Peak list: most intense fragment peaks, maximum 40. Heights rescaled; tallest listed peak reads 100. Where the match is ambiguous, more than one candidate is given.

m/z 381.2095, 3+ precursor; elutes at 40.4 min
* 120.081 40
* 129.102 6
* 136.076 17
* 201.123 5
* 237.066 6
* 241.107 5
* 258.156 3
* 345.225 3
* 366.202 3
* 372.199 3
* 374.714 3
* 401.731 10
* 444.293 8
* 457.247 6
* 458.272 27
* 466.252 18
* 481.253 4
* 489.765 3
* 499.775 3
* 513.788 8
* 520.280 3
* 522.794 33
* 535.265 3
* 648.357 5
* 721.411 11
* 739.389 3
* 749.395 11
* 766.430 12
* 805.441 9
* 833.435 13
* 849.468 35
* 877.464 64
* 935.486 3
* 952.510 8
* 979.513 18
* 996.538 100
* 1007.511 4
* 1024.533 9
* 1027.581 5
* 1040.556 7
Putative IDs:
#1 TRYARTQFV (confidence 0.99)
Chemical formula: C51H80N16O14 | Calculated monoisotopic mass: 1140.6040 Da | Error: +2.3 ppm | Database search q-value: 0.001 | Protein's organism: Homo sapiens | Observed mass: 1140.607 Da
Ions assigned:
120.08,Imm-F
136.08,Imm-Y
258.16,b2
366.20,b6-H2O 2+
648.36,b5
849.47,a7
877.46,b7
996.54,a8
1007.51,b8-NH3
1024.53,b8
1040.56,y8
Apparently also in the isolation window: TRNYYVRAV (3+, m/z 381.21): y3 345.23, b3 372.20, y4 444.29, b4 535.27

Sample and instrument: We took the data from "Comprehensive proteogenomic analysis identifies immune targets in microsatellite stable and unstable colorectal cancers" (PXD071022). Sample source (organism): Homo sapiens. Recorded for this sample: material: primary tumor tissue (large intestine); clinical group: colorectal adenocarcinoma; extract: HLA class I peptides (W6/32 immunoprecipitation). The peptides under study were measured in the absence of a protease digestion step. Measurements were performed with Orbitrap Ascend as the instrument.